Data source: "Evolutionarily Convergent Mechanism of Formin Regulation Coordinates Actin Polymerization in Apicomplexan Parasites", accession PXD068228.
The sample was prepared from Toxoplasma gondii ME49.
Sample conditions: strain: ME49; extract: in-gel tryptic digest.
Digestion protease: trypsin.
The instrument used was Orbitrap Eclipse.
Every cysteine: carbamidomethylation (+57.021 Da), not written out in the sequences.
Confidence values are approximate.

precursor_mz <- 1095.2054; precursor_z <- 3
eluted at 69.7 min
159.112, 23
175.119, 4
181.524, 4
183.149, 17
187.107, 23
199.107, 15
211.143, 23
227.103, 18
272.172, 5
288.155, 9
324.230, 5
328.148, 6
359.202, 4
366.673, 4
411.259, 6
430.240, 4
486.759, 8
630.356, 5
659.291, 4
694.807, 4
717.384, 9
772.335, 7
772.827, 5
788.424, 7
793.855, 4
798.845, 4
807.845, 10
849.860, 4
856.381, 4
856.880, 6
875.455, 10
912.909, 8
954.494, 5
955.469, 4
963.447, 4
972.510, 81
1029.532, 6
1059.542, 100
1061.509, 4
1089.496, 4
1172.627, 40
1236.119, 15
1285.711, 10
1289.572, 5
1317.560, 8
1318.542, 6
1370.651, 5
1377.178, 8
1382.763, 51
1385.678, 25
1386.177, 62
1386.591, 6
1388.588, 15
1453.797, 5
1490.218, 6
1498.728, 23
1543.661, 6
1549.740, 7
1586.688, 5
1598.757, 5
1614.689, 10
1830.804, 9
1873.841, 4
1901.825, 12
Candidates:
- SVTPEPSDSVGREESGSEAPLISPSASSLASPR, very strong
Molecular formula: C136H223N39O55; Calculated monoisotopic mass: 3282.5852 Da; Precursor mass error: +2.8 ppm; Cleavages seen: 18 of 32; From protein: Cysteine repeat modular protein B (TGRH88_015880, A0A7J6KC99); Measured neutral mass: 3282.594 Da; Order not fixed by the main ion series: S1-V2, P4-E5, P6-D8, S9-E18, S28-L29
Explained peaks:
159.112: a2
175.119: y1
183.149: internal PL-CO
187.107: b2
199.107: internal TP
211.143: internal PL
227.103: internal PE
272.172: y2
288.155: b3
324.230: internal PLI
328.148: internal TPE
359.202: y3
411.259: internal PLIS
430.240: y4
486.759: y10(2+)
630.356: y6
717.384: y7
788.424: y8
875.455: y9
954.494: y10-H2O
972.510: y10
1059.542: y11
1172.627: y12
1236.119: y25(2+)
1285.711: y13
1377.178: y28-NH3(2+)
1382.763: y14
1385.678: y28(2+)
1386.177: y28(2+) iso1
1453.797: y15
1490.218: y30-NH3(2+)
1498.728: y30(2+)
1830.804: b18
1873.841: a19
1901.825: b19